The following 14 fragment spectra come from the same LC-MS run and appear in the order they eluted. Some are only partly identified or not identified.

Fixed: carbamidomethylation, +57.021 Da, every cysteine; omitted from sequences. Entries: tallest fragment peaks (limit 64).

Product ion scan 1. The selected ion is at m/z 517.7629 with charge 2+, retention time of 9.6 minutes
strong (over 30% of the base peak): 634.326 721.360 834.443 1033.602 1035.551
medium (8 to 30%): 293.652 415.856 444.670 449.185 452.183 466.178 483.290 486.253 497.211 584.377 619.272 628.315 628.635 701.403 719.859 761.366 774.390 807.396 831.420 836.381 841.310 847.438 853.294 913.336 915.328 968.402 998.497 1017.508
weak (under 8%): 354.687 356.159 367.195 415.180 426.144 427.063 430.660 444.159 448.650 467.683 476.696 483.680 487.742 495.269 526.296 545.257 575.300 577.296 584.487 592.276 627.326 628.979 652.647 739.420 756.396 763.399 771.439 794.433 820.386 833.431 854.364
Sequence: AELSSGM[Oxidation]VPK - probable
Formula: C43H75N11O16S; Order not fixed by the main ion series: A1-E2, S5-G6, M7-K10
Labelled peaks: y6 (634.326), y7 +S (721.360), y8 +L (834.443), b6 (545.257), y5-CH4SO (483.290)

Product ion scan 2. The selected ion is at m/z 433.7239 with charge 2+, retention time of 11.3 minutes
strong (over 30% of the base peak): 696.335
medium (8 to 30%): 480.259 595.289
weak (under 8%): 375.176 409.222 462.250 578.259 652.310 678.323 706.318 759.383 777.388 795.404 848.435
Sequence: AVTDASFR - confident
Formula: C37H59N11O13; Order not fixed by the main ion series: S6-R8
Labelled peaks: y3 +SFR (409.222), y4 +A (480.259), y5 +D (595.289), y6 +T (696.335), y7 +V (795.404), y4-H2O (462.250), y5-NH3 (578.259), y6-H2O (678.323), y7-H2O (777.388)

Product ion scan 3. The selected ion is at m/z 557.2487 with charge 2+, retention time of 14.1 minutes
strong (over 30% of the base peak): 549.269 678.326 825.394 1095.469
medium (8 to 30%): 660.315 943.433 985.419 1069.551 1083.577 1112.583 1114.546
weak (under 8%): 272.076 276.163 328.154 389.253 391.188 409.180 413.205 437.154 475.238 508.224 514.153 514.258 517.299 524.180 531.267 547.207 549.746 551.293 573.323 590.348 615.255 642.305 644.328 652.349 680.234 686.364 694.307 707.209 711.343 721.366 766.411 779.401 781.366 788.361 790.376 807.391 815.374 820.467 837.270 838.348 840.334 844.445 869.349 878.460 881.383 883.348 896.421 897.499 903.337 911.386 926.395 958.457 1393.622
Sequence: QCFECITR - confident
Formula: C45H72N14O15S2; Order not fixed by the main ion series: E4-C5, T7-R8
Labelled peaks: y2 +TR (276.163), y3 +I (389.253), y5 +EC (678.326), y6 +F (825.394), y6++ (413.205), y7 +C (985.419), y4-H2O (531.267), y5-H2O (660.315), y6-H2O (807.391), b4-H2O (547.207)

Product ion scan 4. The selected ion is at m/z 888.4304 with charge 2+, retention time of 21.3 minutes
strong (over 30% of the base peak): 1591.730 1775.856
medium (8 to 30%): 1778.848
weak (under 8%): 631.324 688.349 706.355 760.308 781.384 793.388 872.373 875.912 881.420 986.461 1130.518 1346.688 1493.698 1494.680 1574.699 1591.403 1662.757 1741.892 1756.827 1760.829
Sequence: IAPPNDATGGYGLDEGTK - possible
Labelled peaks: y15 (1494.680), y16 +P (1591.730), y17 +A (1662.757), y16-NH3 (1574.699), p (1775.856)

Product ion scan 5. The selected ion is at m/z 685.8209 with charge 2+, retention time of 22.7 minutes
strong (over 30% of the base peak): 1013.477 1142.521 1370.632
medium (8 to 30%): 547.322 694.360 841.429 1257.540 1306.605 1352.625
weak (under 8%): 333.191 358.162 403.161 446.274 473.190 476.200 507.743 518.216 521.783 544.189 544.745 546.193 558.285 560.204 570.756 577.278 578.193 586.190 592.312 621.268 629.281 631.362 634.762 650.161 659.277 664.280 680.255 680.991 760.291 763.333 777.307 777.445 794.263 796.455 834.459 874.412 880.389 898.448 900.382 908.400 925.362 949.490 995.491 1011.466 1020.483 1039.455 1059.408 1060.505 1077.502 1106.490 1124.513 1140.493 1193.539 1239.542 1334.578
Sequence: IDEDGFM[Oxidation]TITGR - confident
Formula: C57H91N15O22S; Order not fixed by the main ion series: T10-R12
Labelled peaks: y3 +TGR (333.191), y4 +I (446.274), y5 +T (547.322), y6 +M[Oxidation] (694.360), y7 +F (841.429), y8 +G (898.448), y9 +D (1013.477), y10 +E (1142.521), y11 +D (1257.540), y11++ (629.281), b3 +IDE (358.162), b4 +D (473.190), b8 (925.362), y10-H2O (1124.513), y11-H2O (1239.542), b6-H2O (659.277), p (1370.632)

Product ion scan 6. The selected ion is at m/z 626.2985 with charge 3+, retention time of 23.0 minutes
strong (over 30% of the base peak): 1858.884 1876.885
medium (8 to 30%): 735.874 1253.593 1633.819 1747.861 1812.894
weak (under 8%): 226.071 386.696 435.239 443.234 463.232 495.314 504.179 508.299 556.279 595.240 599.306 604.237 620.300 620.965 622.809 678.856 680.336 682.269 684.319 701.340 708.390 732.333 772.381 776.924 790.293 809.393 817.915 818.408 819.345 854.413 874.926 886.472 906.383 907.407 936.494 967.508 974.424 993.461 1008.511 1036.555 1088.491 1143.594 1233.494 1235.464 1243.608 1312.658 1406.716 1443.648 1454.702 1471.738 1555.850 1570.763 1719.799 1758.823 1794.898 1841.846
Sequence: ENYNLDKDIAEHLM[Oxidation]R - confident
Formula: C79H125N23O28S; Protein match: Glycerol-3-phosphate dehydrogenase (AM587_10005591, W2GX94); Order not fixed by the main ion series: D6-D8, E11-H12, L13-R15
Labelled peaks: y3 +LM[Oxidation]R (435.239), y5 +EH (701.340), y6 +A (772.381), y6++ (386.696), y7++ +I (443.234), y10 +DKD (1243.608), y11++ +L (678.856), y12++ +N (735.874), y13 +Y (1633.819), y14 +N (1747.861), y4-CH4SO (508.299), y5-NH3 (684.319), y8-CH4SO (936.494), y9-NH3++ (556.279), b4-NH3 (504.179), b8-H2O (974.424), b9-NH3 (1088.491), p-H2O+++ (620.300), p (1876.885)

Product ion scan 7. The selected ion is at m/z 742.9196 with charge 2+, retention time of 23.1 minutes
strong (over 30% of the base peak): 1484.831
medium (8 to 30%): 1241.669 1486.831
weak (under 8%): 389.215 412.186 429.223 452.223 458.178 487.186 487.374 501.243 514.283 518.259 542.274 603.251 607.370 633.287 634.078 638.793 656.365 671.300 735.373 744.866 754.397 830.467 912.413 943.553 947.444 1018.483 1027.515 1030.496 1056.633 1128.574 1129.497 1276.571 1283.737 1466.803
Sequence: SNNILLTDKLEPK - probable
Formula: C65H113N17O22; Order not fixed by the main ion series: S1-N2, N3-I4, T7-E11, P12-K13
Labelled peaks: y7 (830.467), y8 +L (943.553), y9 +L (1056.633), y11 +NI (1283.737), b11 (1241.669), b4-NH3 (412.186), p (1484.831)

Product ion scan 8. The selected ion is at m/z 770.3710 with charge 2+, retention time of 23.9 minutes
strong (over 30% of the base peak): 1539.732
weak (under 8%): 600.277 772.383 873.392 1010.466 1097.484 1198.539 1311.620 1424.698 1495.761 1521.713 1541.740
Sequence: DLLTSHACFQGYK - probable
Formula: C68H102N18O21S; Order not fixed by the main ion series: A7-K13
Labelled peaks: y7 (873.392), y8 +H (1010.466), y9 +S (1097.484), y10 +T (1198.539), y11 +L (1311.620), y12 +L (1424.698), p (1539.732)

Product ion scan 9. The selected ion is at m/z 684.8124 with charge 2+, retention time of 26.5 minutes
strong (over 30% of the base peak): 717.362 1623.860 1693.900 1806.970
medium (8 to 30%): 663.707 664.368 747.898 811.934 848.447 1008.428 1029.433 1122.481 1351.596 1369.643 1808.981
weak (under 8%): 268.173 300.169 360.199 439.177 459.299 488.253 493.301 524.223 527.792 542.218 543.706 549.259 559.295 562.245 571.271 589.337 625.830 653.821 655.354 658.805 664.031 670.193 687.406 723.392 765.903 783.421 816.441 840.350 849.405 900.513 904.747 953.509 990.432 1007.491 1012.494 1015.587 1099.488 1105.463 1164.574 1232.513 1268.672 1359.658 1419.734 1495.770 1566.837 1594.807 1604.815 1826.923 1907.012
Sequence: FVNCMPAWDTK - probable
Formula: C61H89N15O17S2; Order not fixed by the main ion series: F1-V2, C4-M5, P6-A7, W8-K11
Labelled peaks: y4 (549.259), y6 +PA (717.362), y8 +CM (1008.428), y9 +N (1122.481), y8-H2O (990.432), y9-NH3 (1105.463)
Another precursor seems to contribute: M[Oxidation]VIAGAGAVDHSQLVELAQK (3+), giving b5 (488.253), b6 (559.295), y6 (687.406), y18 (1806.970)

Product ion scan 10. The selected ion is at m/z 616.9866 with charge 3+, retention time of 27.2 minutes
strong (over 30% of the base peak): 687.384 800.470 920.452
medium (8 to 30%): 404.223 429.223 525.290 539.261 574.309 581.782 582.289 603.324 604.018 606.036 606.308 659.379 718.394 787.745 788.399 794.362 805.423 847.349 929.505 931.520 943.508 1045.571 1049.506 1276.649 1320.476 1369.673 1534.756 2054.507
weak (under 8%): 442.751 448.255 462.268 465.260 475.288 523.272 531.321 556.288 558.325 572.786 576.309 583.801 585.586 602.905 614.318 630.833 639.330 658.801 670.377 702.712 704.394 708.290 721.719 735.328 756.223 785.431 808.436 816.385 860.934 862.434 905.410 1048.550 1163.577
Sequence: KTTGWILEDSQQFPAK - confident
Formula: C84H129N21O26; Order not fixed by the main ion series: T2-W5, P14-K16
Labelled peaks: y4 (462.268), y6 +QQ (718.394), y7 +S (805.423), y8 +D (920.452), y9 +E (1049.506), y15++ (860.934), b5 (574.309), b6 +I (687.384), b7 +L (800.470), b8 +E (929.505), b8++ (465.260), b13 (1534.756), y7-NH3 (788.399), y10-H2O++ (572.786), b5-H2O (556.288), b12-H2O (1369.673)

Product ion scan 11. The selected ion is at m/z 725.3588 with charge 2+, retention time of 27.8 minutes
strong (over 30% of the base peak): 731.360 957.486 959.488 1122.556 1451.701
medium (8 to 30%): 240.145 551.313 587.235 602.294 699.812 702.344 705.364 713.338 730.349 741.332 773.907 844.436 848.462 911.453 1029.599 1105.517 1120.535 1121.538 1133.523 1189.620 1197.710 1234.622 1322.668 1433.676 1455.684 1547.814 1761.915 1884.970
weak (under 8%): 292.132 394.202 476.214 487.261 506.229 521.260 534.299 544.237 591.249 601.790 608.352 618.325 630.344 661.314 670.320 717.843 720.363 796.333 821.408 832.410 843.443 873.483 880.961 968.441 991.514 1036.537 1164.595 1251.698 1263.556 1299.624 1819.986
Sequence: ESIYNIQYYTR - probable
Formula: C66H96N16O21; Order not fixed by the main ion series: E1-I3, Y8-R11
Labelled peaks: y4 (602.294), y5 +Q (730.349), y6 +I (843.443), y7 +N (957.486), y8 +Y (1120.535), b6 (720.363), y5-NH3 (713.338), b6-H2O (702.344)

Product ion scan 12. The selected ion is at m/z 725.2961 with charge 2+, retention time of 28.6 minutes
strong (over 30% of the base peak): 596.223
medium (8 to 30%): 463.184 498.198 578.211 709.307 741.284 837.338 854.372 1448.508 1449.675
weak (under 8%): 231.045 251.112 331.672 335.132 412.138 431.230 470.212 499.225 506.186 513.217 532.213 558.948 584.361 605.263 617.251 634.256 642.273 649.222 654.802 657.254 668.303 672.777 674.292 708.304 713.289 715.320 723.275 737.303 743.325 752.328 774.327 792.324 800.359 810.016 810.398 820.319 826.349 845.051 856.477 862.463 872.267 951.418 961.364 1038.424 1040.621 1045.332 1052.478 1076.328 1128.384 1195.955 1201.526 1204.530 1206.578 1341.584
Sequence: GYNYDQIPSYDD - confident
Formula: C64H84N14O25; Order not fixed by the main ion series: G1-N3, D5-Q6
Labelled peaks: y3 +YDD (412.138), y5 +PS (596.223), y6 +I (709.307), b3 +GYN (335.132), b4 +Y (498.198), b6 +DQ (741.284), b7 +I (854.372), b8 +P (951.418), b10 +SY (1201.526), y5-H2O (578.211), b6-H2O (723.275), b7-NH3 (837.338), a6 (713.289), internal-PSYD (463.184)

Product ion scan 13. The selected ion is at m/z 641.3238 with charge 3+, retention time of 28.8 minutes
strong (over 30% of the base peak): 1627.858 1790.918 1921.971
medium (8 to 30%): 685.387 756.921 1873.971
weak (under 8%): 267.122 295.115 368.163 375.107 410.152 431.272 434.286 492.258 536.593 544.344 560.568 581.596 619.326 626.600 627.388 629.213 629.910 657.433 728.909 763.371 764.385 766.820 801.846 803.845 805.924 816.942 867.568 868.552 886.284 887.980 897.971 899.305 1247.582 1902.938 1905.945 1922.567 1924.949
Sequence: MYDGSDEEKPILLAVGGK - probable
Formula: C84H136N20O29S; Order not fixed by the main ion series: G4-D6, E7-K9, P10-I11, L13-K18
Labelled peaks: y6 (544.344), y7 +L (657.433), y9 +PI (867.568), y9++ (434.286), y12++ +EEK (627.388), y15++ +GSD (756.921), y16 +D (1627.858), y17 +Y (1790.918), b2 +MY (295.115), y16-NH3++ (805.924), p (1921.971)

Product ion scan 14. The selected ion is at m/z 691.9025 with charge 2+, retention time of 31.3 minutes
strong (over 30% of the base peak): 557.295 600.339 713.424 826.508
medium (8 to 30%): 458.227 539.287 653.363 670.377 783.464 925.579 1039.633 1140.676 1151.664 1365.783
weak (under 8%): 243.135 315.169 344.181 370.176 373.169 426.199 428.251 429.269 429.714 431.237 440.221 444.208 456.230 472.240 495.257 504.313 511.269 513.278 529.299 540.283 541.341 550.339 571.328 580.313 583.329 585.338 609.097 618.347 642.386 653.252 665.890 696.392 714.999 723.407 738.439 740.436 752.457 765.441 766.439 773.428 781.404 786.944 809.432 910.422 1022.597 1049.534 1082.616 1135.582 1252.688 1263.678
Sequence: LETNVLLPLNEK - confident
Formula: C62H107N15O20; Order not fixed by the main ion series: L1-E2, P8-K12
Labelled peaks: y5 (600.339), y6 +L (713.424), y7 +L (826.508), y8 +V (925.579), y9 +N (1039.633), y10 +T (1140.676), b2 +LE (243.135), b3 +T (344.181), b4 +N (458.227), b5 +V (557.295), b6 +L (670.377), b7 +L (783.464), y3-NH3 (373.169), y6-NH3 (696.392), y9-NH3 (1022.597), y11-NH3 (1252.688), b4-H2O (440.221), b5-H2O (539.287), b7-NH3 (766.439), a5 (529.299), a6 (642.386), internal-TNV (315.169), internal-TNVL (428.251), internal-ETNV (444.208)

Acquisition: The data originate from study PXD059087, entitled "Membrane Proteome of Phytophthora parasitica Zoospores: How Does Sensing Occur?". The analysed material came from Phytophthora nicotianae. The sample: material: zoospore flagella membrane fraction; time: zoospore stage; medium: V8 liquid medium, then 2% water agar for 7 days, zoospores released in water; extract: membrane-enriched (Mem-PER), SDS-PAGE gel band in-gel tryptic digest. Peptides were generated by digestion with trypsin. Instrument for these spectra: timsTOF Pro.